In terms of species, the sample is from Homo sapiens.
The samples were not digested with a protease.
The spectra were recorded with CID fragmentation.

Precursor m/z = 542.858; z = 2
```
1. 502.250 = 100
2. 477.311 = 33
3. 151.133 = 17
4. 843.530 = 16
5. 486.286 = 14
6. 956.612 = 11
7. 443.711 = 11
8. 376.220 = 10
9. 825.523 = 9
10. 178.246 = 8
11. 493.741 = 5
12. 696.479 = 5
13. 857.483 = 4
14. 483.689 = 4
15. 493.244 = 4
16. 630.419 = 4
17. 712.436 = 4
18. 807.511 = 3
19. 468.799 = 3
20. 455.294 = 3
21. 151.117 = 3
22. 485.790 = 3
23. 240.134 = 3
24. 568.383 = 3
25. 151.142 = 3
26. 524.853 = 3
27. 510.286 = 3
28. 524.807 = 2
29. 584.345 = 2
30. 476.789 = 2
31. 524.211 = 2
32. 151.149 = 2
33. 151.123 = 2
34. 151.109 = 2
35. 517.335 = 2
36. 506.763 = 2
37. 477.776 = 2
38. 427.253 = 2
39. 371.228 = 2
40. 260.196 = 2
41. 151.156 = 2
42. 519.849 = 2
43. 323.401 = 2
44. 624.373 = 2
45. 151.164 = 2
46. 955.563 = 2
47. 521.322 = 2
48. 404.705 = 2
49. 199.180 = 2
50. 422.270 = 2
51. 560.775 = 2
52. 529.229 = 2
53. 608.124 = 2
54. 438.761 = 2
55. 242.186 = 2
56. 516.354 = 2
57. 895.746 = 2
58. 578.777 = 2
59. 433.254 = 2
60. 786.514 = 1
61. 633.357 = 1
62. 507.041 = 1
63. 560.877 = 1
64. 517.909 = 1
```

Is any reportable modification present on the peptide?
No, there is none to report.

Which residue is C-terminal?
Leucine or isoleucine (L/I)

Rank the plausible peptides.
KLGGVIKEKL, very strong, 99%

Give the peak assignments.
260.196 y2; 517.335 y4; 630.419 y5; 786.514 y7; 843.530 y8; 422.270 y8++; 956.612 y9; 242.186 b2; 455.294 b5; 568.383 b6; 696.479 b7; 825.523 b8; 477.311 b9++; 371.228 y3-H2O; 807.511 b8-H2O; 468.799 b9-NH3++

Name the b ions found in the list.
b2, b5, b6, b7, b8 and b9.

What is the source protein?
Nucleolar protein 58 (NOP58, Q9Y2X3), residues 93 to 102.

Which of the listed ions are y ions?
y2, y4, y5, y7, y8 and y9.

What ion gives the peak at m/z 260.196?
Assignment for m/z 260.196: y2, i.e. the last 2 residues (KL), charge 1+.